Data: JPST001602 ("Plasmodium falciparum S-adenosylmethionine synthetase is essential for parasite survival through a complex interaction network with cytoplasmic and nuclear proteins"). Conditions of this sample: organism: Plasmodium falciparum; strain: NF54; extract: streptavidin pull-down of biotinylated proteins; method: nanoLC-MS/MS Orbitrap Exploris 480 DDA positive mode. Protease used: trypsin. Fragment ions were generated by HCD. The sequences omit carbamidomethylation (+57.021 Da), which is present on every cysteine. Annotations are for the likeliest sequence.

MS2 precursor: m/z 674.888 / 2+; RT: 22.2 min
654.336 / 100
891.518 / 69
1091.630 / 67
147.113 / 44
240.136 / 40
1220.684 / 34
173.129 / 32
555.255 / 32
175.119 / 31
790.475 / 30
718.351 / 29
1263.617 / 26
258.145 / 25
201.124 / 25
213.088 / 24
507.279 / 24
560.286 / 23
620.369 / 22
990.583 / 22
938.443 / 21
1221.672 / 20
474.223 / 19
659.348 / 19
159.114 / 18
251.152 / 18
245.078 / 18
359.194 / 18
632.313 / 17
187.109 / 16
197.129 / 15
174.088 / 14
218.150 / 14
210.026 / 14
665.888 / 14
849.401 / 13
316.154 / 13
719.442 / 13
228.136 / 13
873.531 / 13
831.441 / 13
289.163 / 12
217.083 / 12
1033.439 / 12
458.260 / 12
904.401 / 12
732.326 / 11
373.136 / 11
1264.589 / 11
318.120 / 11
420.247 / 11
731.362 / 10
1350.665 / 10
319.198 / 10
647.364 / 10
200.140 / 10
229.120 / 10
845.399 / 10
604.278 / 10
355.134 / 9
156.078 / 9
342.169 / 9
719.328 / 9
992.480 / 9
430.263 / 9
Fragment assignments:
ion	m/z
y1 +K	147.113
y2 +A	218.150
y3 +T	319.198
y4 +T	420.247
y5 +S	507.279
y6 +L	620.369
y7 +V	719.442
y8 +A	790.475
y9 +T	891.518
y10 +V	990.583
y11 +T	1091.630
y12 +E	1220.684
b2 +KE	258.145
b3 +T	359.194
b4 +V	458.260
y2-H2O	200.140
y2-NH3	201.124
b2-H2O	240.136
b3-NH3	342.169
prec-H2O++	665.888
Peptide call: KETVTAVLSTTAK, very strong, 99%
Mods: none | Molecular formula: C58H105N15O21 | Calculated monoisotopic mass: 1347.7609 Da | Backbone bonds with an ion: 12 of 12 | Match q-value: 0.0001 | Neutral mass: 1347.761 Da | Stretches of unproven order: none